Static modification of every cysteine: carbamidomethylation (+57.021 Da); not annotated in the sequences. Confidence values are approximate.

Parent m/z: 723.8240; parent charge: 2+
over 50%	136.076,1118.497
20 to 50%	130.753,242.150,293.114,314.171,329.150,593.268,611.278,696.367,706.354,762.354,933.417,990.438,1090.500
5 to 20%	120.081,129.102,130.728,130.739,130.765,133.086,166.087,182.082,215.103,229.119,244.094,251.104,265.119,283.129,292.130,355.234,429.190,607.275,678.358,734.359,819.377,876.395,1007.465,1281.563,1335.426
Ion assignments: 166.087 = y1; 329.150 = y2; 762.354 = b8; 819.377 = b9; 876.395 = b10; 933.417 = b11; 990.438 = b12; 1118.497 = b13; 1281.563 = b14; 734.359 = a8; 1090.500 = a13; 292.130 = QY internal; 120.081 = immonium F; 136.076 = immonium Y
Top hit: GGRSSGPYGGGGQYF
Probability: 99%
Chemical formula: C63H87N19O21 | Calculated mass: 1445.6324 Da | Intensity explained: 45% | Cleavages seen: 7 of 14 | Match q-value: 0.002 | Neutral mass: 1445.633 Da | Order not shown by the fragments: G1-Y8

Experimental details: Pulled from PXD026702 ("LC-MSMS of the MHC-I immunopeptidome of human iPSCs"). This one is from Homo sapiens. No protease digestion was performed before the peptides were measured. Acquisition was done on Q Exactive HF.